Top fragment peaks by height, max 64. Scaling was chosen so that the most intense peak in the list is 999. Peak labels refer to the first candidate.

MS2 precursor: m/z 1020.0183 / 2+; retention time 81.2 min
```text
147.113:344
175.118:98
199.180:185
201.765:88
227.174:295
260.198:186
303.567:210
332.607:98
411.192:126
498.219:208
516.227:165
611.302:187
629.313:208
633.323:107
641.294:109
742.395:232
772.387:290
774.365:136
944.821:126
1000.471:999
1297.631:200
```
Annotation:
147.113  y1
260.198  y2
411.192  y3
498.219  y4
611.302  y5
774.365  y6
1000.471  y8
1297.631  y11
227.174  b2
742.395  b7
199.180  a2
Best hit: ILIDTGEPSIPEYISC(+47.98)LK, strong
Mods: trioxidation on C16 | Monoisotopic mass: 2038.0180 Da | Error: +2.0 ppm | Explained intensity: 67% | Cleavages seen: 9 of 17 | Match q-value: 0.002 | Source protein: Endoribonuclease LACTB2 (LACTB2, Q1LZ83) | Protein positions: 43-60

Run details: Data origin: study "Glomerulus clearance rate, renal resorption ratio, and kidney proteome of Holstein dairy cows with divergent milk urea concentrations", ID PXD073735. Species sampled: Bos taurus. Sample details: strain: German Holstein; material: kidney cortex and medulla; medium: total mixed ration, 15% crude protein. Proteins were digested with trypsin. Source instrument: Q Exactive HF.